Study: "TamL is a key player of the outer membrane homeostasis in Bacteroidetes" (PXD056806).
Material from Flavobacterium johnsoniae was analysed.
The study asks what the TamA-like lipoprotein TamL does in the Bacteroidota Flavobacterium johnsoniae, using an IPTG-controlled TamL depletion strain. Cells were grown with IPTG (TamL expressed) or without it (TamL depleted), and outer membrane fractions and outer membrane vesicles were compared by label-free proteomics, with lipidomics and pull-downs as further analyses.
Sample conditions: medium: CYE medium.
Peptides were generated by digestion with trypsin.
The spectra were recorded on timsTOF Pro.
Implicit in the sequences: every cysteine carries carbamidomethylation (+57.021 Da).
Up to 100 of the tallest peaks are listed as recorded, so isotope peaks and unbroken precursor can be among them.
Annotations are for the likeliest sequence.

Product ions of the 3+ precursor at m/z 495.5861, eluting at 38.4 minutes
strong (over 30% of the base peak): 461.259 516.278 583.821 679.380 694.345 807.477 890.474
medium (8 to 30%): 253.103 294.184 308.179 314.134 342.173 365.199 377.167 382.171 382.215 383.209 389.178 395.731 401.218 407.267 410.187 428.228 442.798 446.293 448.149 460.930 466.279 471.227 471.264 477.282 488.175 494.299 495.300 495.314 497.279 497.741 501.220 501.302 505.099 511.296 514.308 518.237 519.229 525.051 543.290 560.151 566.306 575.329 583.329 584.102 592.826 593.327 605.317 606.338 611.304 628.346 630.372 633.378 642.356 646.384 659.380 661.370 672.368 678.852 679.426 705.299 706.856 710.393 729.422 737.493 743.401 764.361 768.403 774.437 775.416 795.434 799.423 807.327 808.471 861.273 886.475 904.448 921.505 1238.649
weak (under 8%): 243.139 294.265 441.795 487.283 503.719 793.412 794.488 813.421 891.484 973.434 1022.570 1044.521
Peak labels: 294.18 = y2 +FK | 407.27 = y3 +L | 679.38 = y6 +GQS | 807.48 = y7 +K | 921.51 = y8 +N | 461.26 = y8²⁺ | 661.37 = y6-H2O | 395.73 = y7-NH3²⁺ | 583.33 = y10-H2O²⁺ | 583.82 = y10-NH3²⁺ | 973.43 = b9-H2O | 401.22 = internal KGQS | 428.23 = internal NKGQ
ID: EGDYVNKGQSLFK, probability 90%
Mods: none
Precursor neutral mass: 1483.736 Da